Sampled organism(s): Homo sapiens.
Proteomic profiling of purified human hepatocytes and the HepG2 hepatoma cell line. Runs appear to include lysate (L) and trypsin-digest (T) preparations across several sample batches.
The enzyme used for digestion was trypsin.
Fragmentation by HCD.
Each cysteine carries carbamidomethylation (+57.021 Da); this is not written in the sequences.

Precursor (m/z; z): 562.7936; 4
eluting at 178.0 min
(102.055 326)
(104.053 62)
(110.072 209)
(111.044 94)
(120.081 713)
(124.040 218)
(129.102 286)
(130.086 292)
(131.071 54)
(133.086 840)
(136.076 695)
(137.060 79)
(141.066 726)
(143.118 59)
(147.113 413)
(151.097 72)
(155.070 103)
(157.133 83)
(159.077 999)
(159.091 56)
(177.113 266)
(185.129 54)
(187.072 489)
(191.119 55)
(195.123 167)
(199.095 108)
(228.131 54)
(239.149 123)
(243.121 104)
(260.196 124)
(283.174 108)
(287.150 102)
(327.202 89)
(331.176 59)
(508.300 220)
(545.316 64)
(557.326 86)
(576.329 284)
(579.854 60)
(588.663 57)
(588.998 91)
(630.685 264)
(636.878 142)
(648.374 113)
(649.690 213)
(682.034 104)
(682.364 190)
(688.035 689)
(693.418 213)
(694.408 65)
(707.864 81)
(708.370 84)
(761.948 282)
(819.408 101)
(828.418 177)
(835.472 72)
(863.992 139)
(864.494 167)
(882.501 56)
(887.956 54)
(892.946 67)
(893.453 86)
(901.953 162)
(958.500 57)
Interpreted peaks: y1 +K = 147.11, y2 +I = 260.20, y6 = 648.37, y11^2 = 579.85, y12^2 +N = 636.88, y13^2 +L = 693.42, y14^2 +H = 761.95, y14^3 = 508.30, y15^2 +F = 835.47, y15^3 = 557.33, y16^2 +G = 863.99, y16^3 = 576.33, y17^3 +Y = 630.69, y18^3 +G = 649.69, y19^3 +N(deam) = 688.04, b2 +GE = 187.07, y1-H2O = 129.10, y1-NH3 = 130.09, a2 = 159.08, internal AI-CO = 157.13, internal AI = 185.13, immonium E = 102.06, immonium H = 110.07, immonium F = 120.08, immonium Y = 136.08, y16^2+i = 864.49
Putative peptide: GEN(deam)GYGFHLNAIRGLPGSFIK
Match confidence: secure
Formula: C103H154N28O29; Precursor mass error: +0.7 ppm; Share of listed intensity explained: 60%; Measured neutral mass: 2247.145 Da; Residues the ladder does not order: G1-E2, A11-L15, P16-F19